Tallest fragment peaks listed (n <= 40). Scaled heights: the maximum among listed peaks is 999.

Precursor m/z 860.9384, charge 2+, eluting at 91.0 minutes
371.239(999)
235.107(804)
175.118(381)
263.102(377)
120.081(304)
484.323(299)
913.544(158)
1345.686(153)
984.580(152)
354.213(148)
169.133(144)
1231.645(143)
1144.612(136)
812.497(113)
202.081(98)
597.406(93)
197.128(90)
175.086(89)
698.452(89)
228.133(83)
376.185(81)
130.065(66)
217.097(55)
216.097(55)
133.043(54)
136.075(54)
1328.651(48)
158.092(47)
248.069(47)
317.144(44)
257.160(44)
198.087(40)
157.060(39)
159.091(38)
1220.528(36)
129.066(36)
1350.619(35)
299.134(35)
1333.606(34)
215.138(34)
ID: DFINSC(cam)ATNTLLPVR
Conf.: 99%
Formula: C74H121N21O24S
Share of listed intensity explained: 93%
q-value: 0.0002
Residues whose order the peaks leave open: D1-F2, P13-V14
Fragment assignments:
120.081	imm. F
133.043	imm. C(cam)
158.092	y1-NH3
169.133	internal PV-CO
175.118	y1
197.128	internal PV
198.087	internal TN-H2O
202.081	internal NS
215.138	internal TL
216.097	internal TN
228.133	internal IN
235.107	a2
248.069	internal SC(cam)
257.160	y2-NH3
263.102	b2
299.134	internal TNT-H2O
317.144	internal TNT
354.213	y3-NH3
371.239	y3
376.185	b3
484.323	y4
597.406	y5
698.452	y6
812.497	y7
913.544	y8
984.580	y9
1144.612	y10
1220.528	b11-NH3
1231.645	y11
1328.651	y12-NH3
1333.606	b12-NH3
1345.686	y12
1350.619	b12

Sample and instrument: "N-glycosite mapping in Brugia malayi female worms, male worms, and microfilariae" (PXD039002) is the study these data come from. Sample source (organism): Brugia malayi. Experimental condition: material: microfilariae; time: microfilariae; treatment: PNGase F deglycosylation in 18O water; extract: total tryptic peptides (no enrichment). Enzymatic digestion was performed using trypsin. Which instrument and fragmentation? Q Exactive and HCD.